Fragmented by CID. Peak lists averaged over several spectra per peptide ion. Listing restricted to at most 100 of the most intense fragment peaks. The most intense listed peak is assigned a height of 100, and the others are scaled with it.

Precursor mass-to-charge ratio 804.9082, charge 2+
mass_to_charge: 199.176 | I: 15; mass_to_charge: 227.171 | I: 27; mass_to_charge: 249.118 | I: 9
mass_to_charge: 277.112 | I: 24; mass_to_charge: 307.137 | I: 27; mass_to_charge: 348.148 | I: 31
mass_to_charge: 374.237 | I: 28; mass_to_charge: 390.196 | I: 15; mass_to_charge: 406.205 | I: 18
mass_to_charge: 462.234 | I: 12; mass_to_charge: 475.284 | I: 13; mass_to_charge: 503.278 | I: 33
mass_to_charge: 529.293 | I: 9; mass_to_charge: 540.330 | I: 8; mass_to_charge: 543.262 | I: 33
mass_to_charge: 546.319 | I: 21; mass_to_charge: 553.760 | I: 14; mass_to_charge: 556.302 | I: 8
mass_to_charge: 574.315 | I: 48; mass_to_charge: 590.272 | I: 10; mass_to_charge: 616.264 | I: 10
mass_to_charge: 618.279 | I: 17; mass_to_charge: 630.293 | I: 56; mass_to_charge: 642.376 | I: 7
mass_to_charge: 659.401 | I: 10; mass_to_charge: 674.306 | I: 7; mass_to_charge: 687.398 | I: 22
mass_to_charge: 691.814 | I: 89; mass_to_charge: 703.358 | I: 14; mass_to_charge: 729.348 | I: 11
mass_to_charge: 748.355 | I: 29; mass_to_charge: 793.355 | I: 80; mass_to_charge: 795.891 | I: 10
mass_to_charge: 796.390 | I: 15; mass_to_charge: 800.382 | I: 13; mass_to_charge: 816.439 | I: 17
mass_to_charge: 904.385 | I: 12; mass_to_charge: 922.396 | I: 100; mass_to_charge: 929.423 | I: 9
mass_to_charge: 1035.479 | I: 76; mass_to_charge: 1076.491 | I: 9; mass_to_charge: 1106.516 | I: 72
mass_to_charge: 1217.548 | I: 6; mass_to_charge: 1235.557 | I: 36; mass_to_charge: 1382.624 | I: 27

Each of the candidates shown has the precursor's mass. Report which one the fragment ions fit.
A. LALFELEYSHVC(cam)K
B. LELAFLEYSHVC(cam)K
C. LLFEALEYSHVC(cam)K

C, which is LLFEALEYSHVC(cam)K. b and y ions matched: 11 for A, 11 for B and 20 for C.

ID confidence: 0.99
Ion assignments:
y2	307.137
y3	406.205
y4	543.262
y5	630.293
y6	793.355
y7	922.396
y8	1035.479
y9	1106.516
y9++	553.760
y10	1235.557
y10++	618.279
y11	1382.624
y11++	691.814
y12++	748.355
b2	227.171
b3	374.237
b4	503.278
b5	574.315
b6	687.398
b7	816.439
y7-H2O	904.385
y10-H2O	1217.548
b5-H2O	556.302
a2	199.176
a4	475.284
a5	546.319
a6	659.401
prec-H2O++	795.891
prec-NH3++	796.390
internal FE-CO	249.118
internal FE	277.112
internal FEA	348.148
internal LFE	390.196